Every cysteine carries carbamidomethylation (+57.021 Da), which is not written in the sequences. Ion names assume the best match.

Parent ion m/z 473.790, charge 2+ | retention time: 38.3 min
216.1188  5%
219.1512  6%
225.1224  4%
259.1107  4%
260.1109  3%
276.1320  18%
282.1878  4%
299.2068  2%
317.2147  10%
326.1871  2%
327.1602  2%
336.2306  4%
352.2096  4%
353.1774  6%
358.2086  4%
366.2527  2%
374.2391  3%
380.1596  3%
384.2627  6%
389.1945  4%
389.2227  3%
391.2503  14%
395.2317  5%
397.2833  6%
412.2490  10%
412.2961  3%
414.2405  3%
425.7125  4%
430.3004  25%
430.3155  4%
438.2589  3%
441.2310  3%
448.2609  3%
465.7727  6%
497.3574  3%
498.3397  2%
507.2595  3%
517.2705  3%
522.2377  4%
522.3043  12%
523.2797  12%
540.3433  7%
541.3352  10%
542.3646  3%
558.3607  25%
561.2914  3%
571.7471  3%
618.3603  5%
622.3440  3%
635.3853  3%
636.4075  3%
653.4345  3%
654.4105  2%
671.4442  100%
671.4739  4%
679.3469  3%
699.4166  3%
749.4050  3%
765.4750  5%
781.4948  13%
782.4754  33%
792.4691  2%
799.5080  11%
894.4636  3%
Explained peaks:
y3+ 317.2147
y4+ 430.3004
y5+ 558.3607
y6+ 671.4442
y6++ 336.2306
y7+ 799.5080
b2+ 276.1320
b3+ 389.2227
b4+ 517.2705
y3-H2O+ 299.2068
y5-NH3+ 541.3352
y6-NH3+ 654.4105
y7-NH3+ 782.4754
b2-NH3+ 259.1107
Peptide call: FQIQLGLK [almost certain, 99%]
Modified residues: none | Chemical formula: C45H75N11O11 | Monoisotopic mass: 945.5648 Da | Bonds covered: 5 of 7 | Protein: TonB-dependent receptor (CCNA_02910, A0A0H3CBS1) | Neutral mass: 945.565 Da | Order taken from the database: G6-K8

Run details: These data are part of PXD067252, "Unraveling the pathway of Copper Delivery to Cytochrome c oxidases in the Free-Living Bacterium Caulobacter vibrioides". The biological material was derived from Caulobacter vibrioides NA1000. Conditions of this sample: strain: NA1000; material: whole cells. The protein sample was treated with trypsin for digestion. Measurements were performed with timsTOF Pro as the instrument.